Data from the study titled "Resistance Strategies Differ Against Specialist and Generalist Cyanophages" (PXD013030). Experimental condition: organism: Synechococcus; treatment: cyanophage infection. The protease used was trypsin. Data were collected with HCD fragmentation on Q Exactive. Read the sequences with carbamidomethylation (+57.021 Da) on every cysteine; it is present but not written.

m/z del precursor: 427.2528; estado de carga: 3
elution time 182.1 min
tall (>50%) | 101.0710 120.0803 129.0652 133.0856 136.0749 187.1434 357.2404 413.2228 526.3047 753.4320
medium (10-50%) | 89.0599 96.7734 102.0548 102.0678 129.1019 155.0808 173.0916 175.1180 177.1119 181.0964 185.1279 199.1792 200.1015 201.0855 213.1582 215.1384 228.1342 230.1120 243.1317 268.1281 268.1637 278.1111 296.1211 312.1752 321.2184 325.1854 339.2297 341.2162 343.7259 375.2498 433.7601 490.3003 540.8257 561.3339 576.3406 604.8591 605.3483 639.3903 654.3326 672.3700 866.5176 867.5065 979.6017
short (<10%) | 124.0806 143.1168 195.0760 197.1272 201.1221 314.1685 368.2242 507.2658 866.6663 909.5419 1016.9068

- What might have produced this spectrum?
    AGATLLNLITHR, probability 0.99

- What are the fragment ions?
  [(101.07, "a2"), (129.07, "b2"), (155.08, "int AT-18"), (173.09, "int AT"), (175.12, "y1"), (187.14, "int TL-28"), (197.13, "int TL-18"), (200.10, "b3"), (215.14, "int TL"), (228.13, "int LN"), (230.11, "int GAT"), (312.18, "y2"), (341.22, "int LLN"), (413.22, "y3"), (433.76, "y7^2+"), (490.30, "y8^2+"), (526.30, "y4"), (540.83, "y9^2+"), (576.34, "y10^2+"), (604.86, "y11^2+"), (639.39, "y5"), (753.43, "y6"), (866.52, "y7"), (979.60, "y8")]

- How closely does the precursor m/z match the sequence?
  Since the calculated m/z is 427.2542, the error works out to -3.3 ppm.

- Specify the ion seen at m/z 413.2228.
  The ion at m/z 413.2228 is y3, corresponding to the last 3 residues (THR), charge 1+.

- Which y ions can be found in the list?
  y1, y2, y3, y4, y5, y6, y7, y8, y9, y10 and y11.